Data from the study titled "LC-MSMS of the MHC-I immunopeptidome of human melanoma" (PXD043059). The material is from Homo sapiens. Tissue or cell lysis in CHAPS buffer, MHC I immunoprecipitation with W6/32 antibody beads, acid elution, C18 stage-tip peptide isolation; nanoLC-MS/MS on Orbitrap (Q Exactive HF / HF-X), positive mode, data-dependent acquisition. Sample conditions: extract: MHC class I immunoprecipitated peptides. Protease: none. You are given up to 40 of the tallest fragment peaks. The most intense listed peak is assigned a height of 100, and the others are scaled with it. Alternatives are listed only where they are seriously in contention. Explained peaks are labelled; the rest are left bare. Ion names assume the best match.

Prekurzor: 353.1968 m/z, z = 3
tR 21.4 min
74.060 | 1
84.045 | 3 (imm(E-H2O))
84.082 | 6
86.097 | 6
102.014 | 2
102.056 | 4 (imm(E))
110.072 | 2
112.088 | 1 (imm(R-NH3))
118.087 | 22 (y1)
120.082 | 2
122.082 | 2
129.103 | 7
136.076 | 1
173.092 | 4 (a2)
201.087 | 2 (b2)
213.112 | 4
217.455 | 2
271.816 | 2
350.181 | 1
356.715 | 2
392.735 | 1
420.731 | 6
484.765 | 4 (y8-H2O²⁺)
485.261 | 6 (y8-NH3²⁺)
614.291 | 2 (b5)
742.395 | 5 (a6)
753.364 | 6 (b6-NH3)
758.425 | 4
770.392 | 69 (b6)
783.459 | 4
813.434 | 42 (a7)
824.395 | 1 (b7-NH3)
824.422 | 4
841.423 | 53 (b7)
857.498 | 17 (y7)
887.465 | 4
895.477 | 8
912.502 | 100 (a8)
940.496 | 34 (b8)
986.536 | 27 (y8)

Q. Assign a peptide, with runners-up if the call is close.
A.
- AERQERAVV, 99%

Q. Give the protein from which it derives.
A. ATP-dependent DNA/RNA helicase DHX36 (DHX36, Q9H2U1), residues 77 to 85.

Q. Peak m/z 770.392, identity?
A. Ion: b6. m/z: 770.392. Corresponds to the first 6 residues (AERQER), charge 1+.